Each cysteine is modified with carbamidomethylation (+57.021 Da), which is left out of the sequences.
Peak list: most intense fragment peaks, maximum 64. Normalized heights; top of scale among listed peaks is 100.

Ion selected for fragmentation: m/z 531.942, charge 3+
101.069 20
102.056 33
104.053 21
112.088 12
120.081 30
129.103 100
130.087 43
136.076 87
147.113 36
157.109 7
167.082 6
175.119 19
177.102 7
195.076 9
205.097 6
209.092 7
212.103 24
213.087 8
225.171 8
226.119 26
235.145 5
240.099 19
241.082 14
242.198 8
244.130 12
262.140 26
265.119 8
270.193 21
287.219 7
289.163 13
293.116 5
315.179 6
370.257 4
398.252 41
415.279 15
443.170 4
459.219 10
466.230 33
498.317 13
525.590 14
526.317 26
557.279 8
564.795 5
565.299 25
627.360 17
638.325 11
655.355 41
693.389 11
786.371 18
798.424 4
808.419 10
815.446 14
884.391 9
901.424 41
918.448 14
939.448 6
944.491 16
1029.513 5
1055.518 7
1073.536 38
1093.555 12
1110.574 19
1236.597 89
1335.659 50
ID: RIQQEMDKVGFDK
Estimated confidence: 99%
PTMs: none; Monoisotopic mass: 1592.7981 Da; Cleavages seen: 10 of 12; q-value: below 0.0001; Observed mass: 1592.804 Da; Stretches of unproven order: R1-I2, G10-F11
Peak assignments: 102.056: imm E, 104.053: imm M, 112.088: imm R-NH3, 120.081: imm F, 129.103: y1-H2O, 130.087: y1-NH3, 147.113: y1, 242.198: a2, 244.130: y2-H2O, 262.140: y2, 270.193: b2, 370.257: a3, 398.252: b3, 466.230: y4, 498.317: a4, 526.317: b4, 564.795: b9^2, 565.299: y5, 627.360: a5, 638.325: b5-NH3, 655.355: b5, 693.389: y6, 808.419: y7, 884.391: b7-NH3, 901.424: b7, 1029.513: b8, 1110.574: b9-H2O

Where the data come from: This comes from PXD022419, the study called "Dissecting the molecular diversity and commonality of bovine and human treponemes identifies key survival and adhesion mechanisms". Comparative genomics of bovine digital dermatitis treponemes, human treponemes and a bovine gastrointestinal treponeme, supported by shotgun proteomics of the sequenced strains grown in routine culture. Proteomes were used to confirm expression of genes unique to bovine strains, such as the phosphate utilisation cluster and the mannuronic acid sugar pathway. Conditions of this sample: material: cell pellet. For digestion, trypsin was used. Mass spectrometer used: Q Exactive.